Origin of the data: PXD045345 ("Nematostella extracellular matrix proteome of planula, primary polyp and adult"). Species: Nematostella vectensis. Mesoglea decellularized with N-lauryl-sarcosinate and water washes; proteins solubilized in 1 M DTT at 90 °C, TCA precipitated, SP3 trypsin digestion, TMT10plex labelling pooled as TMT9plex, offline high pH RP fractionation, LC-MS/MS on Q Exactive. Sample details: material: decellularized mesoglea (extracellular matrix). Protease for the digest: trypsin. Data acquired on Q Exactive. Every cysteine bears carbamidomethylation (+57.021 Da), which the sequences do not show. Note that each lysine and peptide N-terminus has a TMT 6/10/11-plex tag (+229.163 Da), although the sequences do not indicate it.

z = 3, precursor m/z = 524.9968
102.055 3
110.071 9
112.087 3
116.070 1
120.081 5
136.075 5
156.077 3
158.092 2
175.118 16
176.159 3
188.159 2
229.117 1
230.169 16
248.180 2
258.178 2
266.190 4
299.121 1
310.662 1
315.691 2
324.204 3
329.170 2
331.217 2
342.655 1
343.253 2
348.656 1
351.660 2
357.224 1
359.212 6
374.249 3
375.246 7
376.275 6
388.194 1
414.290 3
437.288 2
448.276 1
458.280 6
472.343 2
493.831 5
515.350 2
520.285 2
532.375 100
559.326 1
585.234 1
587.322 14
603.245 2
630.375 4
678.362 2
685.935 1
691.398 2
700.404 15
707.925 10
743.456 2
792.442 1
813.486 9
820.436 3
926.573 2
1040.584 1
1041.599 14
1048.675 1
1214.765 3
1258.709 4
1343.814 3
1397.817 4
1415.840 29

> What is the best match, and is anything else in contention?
{"EVELLIDKR": 0.99}

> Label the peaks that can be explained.
imm E 102.055 | imm R-NH3 112.087 | y1-NH3 158.092 | y1 175.118 | int. VE 229.117 | intact tag 230.169 | y2-NH3^2+ 258.178 | y3-NH3^2+ 315.691 | y3^2+ 324.204 | a1 331.217 | b1 359.212 | y5^2+ 437.288 | b2 458.280 | y6^2+ 493.831 | y2-NH3 515.350 | y2 532.375 | a3 559.326 | b3 587.322 | y3-NH3 630.375 | b4 700.404 | y4-NH3 743.456 | b5 813.486 | b6 926.573 | b7 1041.599 | y8 1214.765

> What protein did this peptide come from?
Ubiquitin carboxyl-terminal hydrolase 47 C-terminal domain-containing protein (NEMVEDRAFT_v1g223984, A7T8Z5), residues 21 to 29.

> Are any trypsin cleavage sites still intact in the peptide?
1, C-terminal to K8.